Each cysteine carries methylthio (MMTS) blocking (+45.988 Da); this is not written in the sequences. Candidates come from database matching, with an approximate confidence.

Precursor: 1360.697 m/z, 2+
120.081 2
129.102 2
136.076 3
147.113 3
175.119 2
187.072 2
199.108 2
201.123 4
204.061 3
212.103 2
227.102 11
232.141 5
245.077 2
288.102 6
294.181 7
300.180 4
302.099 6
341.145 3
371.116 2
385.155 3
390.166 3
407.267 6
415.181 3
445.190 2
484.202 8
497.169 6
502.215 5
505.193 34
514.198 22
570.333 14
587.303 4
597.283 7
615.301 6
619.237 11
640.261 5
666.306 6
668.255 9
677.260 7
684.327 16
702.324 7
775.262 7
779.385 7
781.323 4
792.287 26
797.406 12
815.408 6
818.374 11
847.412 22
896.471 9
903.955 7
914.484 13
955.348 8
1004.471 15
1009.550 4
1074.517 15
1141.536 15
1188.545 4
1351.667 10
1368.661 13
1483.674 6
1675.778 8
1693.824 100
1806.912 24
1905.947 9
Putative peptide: SLDEGLSLVIPLDNIHSVSQQNEGR
Confidence in the match: 0.99
Could also be: none found
Modified residues: none
Elemental formula: C115H190N34O42
Explained intensity: 56%
Backbone bonds with an ion: 15 of 24
Source protein: Transmembrane protein 43 (TMEM43, E1BUH7)
Location: 63-87
Measured neutral mass: 2719.379 Da
Order taken from the database: S1-L2, D3-E4, P11-L12, N14-I15, S17-V18, S19-E23
Matched peaks:
175.119 → y1
187.072 → int(EG)
201.123 → b2
232.141 → y2
245.077 → int(DE)
302.099 → int(DEG)
415.181 → int(LDEG)
445.190 → b4
484.202 → b5-H2O
502.215 → b5
587.303 → a6
597.283 → b6-H2O
615.301 → b6
684.327 → b7-H2O
702.324 → b7
797.406 → b8-H2O
815.408 → b8
818.374 → y7
847.412 → y15^2
896.471 → b9-H2O
903.955 → y16^2
914.484 → b9
1004.471 → y9
1009.550 → b10-H2O
1141.536 → y10
1368.661 → y12
1483.674 → y13
1693.824 → y15
1806.912 → y16
1905.947 → y17

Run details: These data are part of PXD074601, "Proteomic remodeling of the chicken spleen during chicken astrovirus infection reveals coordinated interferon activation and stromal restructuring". The sample under study is from Gallus gallus. The sample: strain: specific-pathogen-free White Leghorn; material: spleen; time: 4 days post-infection. Digestion enzyme: trypsin. Mass spectrometer used: Q Exactive.